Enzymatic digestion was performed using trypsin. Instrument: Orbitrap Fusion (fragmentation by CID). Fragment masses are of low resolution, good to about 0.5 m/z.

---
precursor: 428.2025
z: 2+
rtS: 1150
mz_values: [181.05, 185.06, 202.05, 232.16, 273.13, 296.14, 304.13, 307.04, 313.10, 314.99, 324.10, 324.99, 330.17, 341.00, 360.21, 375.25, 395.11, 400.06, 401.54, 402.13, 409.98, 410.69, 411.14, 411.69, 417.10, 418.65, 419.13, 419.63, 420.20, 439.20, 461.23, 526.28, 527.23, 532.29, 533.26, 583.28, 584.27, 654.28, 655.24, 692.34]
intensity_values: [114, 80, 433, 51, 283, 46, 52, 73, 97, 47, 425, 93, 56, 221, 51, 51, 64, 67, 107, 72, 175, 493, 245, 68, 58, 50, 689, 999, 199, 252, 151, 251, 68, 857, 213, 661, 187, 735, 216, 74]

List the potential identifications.
#1 SNAGSYTR	near certain

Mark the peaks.
mz,ion
439.20,y3 +YTR
526.28,y4 +S
583.28,y5 +G
654.28,y6 +A
202.05,b2 +SN
273.13,b3 +A
330.17,b4 +G
417.10,b5 +S
185.06,b2-NH3
313.10,b4-NH3
400.06,b5-NH3
419.63,p-H2O++
527.23,y4 M+1
584.27,y5 M+1
655.24,y6 M+1

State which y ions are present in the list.
y3, y4, y5 and y6.

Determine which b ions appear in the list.
b2, b3, b4 and b5.

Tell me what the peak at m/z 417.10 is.
Peak m/z 417.10 -> b5: the first 5 residues (SNAGS), charge 1+.

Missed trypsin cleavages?
There are none.